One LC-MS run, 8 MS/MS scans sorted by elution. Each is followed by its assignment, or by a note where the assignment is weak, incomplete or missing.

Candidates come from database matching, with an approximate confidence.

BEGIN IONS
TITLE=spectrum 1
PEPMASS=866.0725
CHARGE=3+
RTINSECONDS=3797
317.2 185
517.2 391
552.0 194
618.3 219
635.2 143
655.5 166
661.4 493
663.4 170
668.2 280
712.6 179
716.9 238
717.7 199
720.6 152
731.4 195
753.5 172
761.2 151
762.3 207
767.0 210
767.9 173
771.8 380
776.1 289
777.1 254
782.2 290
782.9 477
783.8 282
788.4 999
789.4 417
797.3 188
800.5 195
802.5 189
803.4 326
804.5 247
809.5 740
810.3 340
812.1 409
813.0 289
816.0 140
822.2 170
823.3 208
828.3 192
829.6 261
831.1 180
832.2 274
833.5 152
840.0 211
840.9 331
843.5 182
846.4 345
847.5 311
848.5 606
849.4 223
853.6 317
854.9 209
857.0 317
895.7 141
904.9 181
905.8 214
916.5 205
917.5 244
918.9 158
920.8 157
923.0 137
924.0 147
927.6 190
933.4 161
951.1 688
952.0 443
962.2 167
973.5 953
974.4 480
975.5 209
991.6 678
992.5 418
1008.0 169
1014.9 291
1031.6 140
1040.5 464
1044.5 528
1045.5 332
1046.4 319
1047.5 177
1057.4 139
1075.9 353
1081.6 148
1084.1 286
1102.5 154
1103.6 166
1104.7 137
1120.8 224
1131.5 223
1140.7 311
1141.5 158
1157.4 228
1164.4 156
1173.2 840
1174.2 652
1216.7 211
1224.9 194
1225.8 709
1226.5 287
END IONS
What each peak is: 317.2 y(3) +GIK, 517.2 y(5) +SI, 731.4 y(7) +DV, 788.4 y(8) +G, 917.5 y(9) +Q[Deamidated], 974.4 y(10) +G, 1045.5 y(11) +A, 1081.6 y(20)++, 846.4 b(7), 661.4 b(11)++, 812.1 b(14)++ +TEA, 904.9 b(16)++ +GQ[Deamidated], 933.4 b(17)++ +G, 1040.5 b(19)++ +DV, 1084.1 b(20)++ +S, 1140.7 b(21)++ +I, 1225.8 b(23)++ +GI, 828.3 b(7)-H2O, 776.1 y(15)++ or b(13)++, 789.4 y(8) M+1, 975.5 y(10) M+1
First choice: AHEPTYFTVDC[Carbamidomethyl]TEAGQ[Deamidated]GDVSIGIK (confidence 30%); else AHEPTYFTVDC[Carbamidomethyl]TEAGQGDVSIGIK isolated at M+1 (confidence 15%); else something else (confidence 55%)
The 1 Da shift has two readings: isotope or deamidation.
Observed mass: 2595.196 Da

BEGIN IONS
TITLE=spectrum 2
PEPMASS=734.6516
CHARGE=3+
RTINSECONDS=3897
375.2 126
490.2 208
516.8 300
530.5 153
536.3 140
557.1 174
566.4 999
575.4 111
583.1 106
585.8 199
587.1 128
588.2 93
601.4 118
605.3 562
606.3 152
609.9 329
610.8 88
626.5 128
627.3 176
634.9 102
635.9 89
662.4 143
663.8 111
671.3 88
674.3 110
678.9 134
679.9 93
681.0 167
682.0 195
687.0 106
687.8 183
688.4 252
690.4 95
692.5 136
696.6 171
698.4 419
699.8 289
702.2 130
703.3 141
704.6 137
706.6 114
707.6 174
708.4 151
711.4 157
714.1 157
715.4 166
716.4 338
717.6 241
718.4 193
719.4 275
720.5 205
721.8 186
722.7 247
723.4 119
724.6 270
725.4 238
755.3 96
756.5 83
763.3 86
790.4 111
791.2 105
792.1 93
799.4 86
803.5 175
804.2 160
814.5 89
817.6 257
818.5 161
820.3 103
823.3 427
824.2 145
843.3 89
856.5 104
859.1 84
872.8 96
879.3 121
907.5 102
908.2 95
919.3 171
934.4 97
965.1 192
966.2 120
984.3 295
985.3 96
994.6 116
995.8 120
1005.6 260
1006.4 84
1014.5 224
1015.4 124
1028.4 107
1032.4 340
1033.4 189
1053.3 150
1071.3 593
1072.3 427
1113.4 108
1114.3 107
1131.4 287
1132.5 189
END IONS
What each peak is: nothing assigned
First choice: none found
Observed mass: 2200.933 Da

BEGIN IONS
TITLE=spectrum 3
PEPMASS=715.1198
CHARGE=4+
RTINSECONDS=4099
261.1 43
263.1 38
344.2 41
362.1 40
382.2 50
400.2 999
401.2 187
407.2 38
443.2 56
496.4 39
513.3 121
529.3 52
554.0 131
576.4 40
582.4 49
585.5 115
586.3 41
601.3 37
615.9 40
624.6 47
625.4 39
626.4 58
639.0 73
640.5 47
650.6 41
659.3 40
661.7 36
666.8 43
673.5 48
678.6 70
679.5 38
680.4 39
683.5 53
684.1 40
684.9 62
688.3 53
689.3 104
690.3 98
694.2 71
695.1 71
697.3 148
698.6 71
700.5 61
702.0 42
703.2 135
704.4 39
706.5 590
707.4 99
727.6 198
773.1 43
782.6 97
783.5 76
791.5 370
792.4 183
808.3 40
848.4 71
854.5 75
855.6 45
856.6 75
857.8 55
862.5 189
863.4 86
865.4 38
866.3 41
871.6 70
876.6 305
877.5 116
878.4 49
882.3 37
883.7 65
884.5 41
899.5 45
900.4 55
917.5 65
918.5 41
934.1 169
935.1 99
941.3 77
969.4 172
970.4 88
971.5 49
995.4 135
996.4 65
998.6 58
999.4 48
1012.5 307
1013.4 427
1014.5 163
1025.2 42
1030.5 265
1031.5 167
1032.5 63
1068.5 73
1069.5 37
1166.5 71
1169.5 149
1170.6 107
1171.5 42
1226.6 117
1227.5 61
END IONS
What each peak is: 876.6 y(16)++, 934.1 y(17)++ +N[Deamidated], 998.6 y(18)++ +E, 407.2 b(4), 862.5 b(9), 554.0 b(11)++ +EN[Deamidated], 703.2 b(14)++ +GIQ, 782.6 y(14)-H2O++, 727.6 y(13)++ or y(20)+++, 791.5 b(8) or y(14)++, 1226.6 y(11)-NH3 or y(23)++, 863.4 b(9) M+1
First choice: VVHAVDGIAEN[Deamidated]GIQPLSSSEVDELIHK (confidence 75%); else something else (confidence 25%)
Observed mass: 2856.450 Da

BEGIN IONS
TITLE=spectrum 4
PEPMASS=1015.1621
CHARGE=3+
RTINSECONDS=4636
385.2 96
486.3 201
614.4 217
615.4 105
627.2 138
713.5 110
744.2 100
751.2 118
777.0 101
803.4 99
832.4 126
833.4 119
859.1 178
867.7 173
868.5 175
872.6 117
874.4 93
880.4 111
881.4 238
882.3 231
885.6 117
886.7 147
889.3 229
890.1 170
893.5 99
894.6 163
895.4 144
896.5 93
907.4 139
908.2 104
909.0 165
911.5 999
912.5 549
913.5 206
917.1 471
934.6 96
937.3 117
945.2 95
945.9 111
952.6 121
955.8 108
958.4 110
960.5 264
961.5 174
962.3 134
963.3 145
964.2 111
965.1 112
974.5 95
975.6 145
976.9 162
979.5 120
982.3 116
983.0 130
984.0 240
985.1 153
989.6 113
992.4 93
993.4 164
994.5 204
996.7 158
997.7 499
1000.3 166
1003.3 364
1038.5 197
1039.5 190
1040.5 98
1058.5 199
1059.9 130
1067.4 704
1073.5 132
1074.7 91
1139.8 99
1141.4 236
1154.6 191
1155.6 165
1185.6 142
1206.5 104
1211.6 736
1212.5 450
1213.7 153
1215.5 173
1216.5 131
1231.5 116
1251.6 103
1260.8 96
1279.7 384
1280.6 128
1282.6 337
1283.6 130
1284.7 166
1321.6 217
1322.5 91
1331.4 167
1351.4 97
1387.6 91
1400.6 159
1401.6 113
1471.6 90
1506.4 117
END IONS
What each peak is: nothing assigned
First choice: none found
Observed mass: 3042.464 Da

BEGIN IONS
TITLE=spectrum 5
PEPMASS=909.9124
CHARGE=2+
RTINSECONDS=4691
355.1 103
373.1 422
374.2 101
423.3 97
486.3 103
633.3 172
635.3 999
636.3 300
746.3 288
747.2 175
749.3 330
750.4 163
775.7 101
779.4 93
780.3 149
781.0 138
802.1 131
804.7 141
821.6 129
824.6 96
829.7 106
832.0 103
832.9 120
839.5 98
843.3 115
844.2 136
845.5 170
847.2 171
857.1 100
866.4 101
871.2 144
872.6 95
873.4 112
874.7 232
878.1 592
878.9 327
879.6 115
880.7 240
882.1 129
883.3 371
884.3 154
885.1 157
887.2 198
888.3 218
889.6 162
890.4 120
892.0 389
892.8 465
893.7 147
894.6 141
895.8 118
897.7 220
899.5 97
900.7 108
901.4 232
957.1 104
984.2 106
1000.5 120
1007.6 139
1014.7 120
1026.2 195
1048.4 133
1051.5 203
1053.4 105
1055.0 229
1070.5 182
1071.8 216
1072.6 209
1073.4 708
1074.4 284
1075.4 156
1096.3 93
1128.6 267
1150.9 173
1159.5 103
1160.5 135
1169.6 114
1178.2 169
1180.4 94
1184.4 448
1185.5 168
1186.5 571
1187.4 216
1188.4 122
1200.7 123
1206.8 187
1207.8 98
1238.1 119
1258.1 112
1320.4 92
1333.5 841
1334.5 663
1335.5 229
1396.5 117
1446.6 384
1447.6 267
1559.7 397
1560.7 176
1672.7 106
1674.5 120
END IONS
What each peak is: 423.3 y(3) +FEK, 635.3 y(5) +PD, 1073.4 y(8) +C[Carbamidomethyl]YN[Deamidated], 1186.5 y(9) +L, 1333.5 y(10) +M[Oxidation], 1446.6 y(11) +I, 1559.7 y(12) +L, 780.3 y(12)++, 373.1 b(3) +MQL, 486.3 b(4) +I, 633.3 b(5) +M[Oxidation], 746.3 b(6) +L, 1184.4 b(9) +C[Carbamidomethyl]YN[Deamidated], 1396.5 b(11) +PD, 1672.7 b(13) +FE, 355.1 b(3)-H2O, 888.3 b(7)-H2O, 1051.5 b(8)-H2O, 374.2 b(3) M+1, 636.3 y(5) M+1, 747.2 b(6) M+1, 1074.4 y(8) M+1, 1185.5 b(9) M+1, 1187.4 y(9) M+1, 1334.5 y(10) M+1, 1447.6 y(11) M+1, 1560.7 y(12) M+1
First choice: MQLIM[Oxidation]LC[Carbamidomethyl]YN[Deamidated]PDFEK (confidence 80%); else something else (confidence 20%)
Observed mass: 1817.810 Da

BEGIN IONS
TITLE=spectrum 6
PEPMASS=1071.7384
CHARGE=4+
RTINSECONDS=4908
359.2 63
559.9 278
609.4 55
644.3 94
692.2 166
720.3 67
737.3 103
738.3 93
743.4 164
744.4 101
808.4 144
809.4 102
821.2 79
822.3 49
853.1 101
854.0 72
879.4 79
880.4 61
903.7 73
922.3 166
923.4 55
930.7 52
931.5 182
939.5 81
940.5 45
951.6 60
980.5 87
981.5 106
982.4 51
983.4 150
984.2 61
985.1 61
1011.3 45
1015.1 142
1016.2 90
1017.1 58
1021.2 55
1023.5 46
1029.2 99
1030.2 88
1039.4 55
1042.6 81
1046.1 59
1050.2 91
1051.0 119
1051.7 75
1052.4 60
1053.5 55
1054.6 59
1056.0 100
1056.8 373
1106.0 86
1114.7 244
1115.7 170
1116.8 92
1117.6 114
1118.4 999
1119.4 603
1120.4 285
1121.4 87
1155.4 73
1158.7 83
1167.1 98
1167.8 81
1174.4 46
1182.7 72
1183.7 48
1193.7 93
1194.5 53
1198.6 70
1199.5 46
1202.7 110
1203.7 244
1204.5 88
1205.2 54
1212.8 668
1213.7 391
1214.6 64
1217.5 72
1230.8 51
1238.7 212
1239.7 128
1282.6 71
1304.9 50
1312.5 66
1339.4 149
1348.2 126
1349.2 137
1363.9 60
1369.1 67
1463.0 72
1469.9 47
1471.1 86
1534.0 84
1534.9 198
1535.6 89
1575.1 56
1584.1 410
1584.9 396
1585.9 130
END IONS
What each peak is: nothing assigned
First choice: unidentified
Observed mass: 4282.924 Da

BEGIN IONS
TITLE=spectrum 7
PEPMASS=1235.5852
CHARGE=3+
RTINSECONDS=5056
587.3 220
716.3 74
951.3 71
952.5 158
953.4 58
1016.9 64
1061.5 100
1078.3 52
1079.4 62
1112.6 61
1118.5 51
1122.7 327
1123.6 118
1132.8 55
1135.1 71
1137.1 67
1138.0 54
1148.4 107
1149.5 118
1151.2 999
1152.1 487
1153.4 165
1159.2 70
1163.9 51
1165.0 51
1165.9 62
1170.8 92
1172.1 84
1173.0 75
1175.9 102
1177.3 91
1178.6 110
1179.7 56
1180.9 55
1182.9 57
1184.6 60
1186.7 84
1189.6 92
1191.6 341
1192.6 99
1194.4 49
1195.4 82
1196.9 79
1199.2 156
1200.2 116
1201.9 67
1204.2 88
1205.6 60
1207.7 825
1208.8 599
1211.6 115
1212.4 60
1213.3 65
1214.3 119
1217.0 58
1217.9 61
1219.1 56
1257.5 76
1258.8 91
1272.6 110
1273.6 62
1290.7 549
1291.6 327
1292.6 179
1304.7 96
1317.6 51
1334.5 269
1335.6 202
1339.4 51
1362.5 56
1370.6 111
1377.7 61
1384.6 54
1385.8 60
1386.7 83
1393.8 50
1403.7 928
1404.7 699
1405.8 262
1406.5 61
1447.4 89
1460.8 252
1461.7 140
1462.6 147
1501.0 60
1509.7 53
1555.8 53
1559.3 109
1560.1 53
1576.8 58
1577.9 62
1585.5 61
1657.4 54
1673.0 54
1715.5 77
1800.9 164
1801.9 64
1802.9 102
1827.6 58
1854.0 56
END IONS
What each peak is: 587.3 y(5), 716.3 y(6) +E, 1061.5 y(9) +SEE, 1148.4 y(10) +S, 1334.5 y(12) +GE, 952.5 y(17)++, 1122.7 y(20)++ +PDQ, 1151.2 y(21)++ +G, 1207.7 y(22)++ +L, 1377.7 y(25)++ +QLV, 1576.8 y(29)++, 1802.9 y(33)++, 1191.6 b(11), 1290.7 b(12) +V, 1403.7 b(13) +L, 1460.8 b(14) +G, 1673.0 b(16) +PD, 1800.9 b(17) +Q, 1214.3 b(23)++, 1559.3 b(29)++, 1657.4 b(31)++ +PV, 1317.6 y(12)-NH3, 1304.7 y(24)-H2O++, 1272.6 b(12)-H2O, 1385.8 b(13)-H2O, 1386.7 b(13)-NH3, 1192.6 b(11) M+1, 1291.6 b(12) M+1, 1335.6 y(12) M+1, 1404.7 b(13) M+1, 1461.7 b(14) M+1, 1801.9 b(17) M+1
First choice: VPELLGPEDQLVLGPDQPEDEVGESSEEEPVESR isolated at M+1 (confidence 90%)
Mods: none
Molecular formula: C157H247N39O64
Bond coverage: 16 of 33
From protein: Caveolae-associated protein 3 (Cavin3, Q91VJ2)
Protein positions: 141-174
Observed mass: 3703.734 Da (M+1 peak)
Order not fixed by the main ion series: P2-L5, G6-D9, Q10-L11, P15-D16, P18-V22, S26-E28, P30-V31, E32-R34

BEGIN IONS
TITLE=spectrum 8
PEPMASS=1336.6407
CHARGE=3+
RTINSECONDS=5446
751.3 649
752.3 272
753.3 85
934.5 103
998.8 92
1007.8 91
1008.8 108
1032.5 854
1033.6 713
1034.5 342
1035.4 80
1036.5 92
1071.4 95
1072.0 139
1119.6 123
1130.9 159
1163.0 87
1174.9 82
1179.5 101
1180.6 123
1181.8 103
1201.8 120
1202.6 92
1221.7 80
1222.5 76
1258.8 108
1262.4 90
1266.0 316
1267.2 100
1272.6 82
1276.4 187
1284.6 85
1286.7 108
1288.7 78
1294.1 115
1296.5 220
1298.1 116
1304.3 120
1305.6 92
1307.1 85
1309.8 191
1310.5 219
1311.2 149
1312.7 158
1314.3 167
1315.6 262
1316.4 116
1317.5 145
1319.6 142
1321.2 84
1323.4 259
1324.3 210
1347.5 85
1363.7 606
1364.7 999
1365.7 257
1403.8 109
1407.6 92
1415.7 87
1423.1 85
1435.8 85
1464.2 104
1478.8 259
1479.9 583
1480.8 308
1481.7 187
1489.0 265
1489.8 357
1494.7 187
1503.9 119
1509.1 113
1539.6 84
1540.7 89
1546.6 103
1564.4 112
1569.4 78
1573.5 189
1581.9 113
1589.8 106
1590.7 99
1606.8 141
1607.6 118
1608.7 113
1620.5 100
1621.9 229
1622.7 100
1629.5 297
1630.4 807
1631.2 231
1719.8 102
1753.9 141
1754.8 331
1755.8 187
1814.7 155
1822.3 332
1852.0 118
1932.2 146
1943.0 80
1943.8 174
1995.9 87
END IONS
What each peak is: 751.3 y(7), 1032.5 y(10) +PAL, 1179.5 y(11) +F, 1363.7 y(13) +PS, 1478.8 y(14) +D, 1606.8 y(15) +Q, 1753.9 y(16) +F, 1296.5 b(10), 1943.0 b(15), 1266.0 b(21)++, 1589.8 y(15)-NH3, 1479.9 b(25)-H2O++, 1071.4 b(18)++ or y(29)+++, 752.3 y(7) M+1, 1590.7 y(15)-NH3 M+1, 1607.6 y(15) M+1
First choice: YLNQDYETLRN[Deamidated]EC[Carbamidomethyl]LEAGALFQDPSFPALPSSLGYK (confidence 30%); else YLN[Deamidated]QDYETLRNEC[Carbamidomethyl]LEAGALFQDPSFPALPSSLGYK (confidence 25%); else YLNQ[Deamidated]DYETLRNEC[Carbamidomethyl]LEAGALFQDPSFPALPSSLGYK (confidence 15%); else YLNQDYETLR[Deamidated]NEC[Carbamidomethyl]LEAGALFQDPSFPALPSSLGYK (confidence 10%); else something else (confidence 20%)
These differ only in where the modification sits.
Observed mass: 4006.900 Da

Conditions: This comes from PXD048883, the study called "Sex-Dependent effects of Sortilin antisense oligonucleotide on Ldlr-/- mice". Sample species: Mus musculus. The sample: material: aortic arch; genotype: Ldlr knockout; medium: high-fat diet; time: 15 weeks of treatment; treatment: control antisense oligonucleotide (ASO-CT). enzyme=trypsin. These are CID spectra acquired on Orbitrap Fusion Lumos. Fragment tolerance: 0.5 m/z.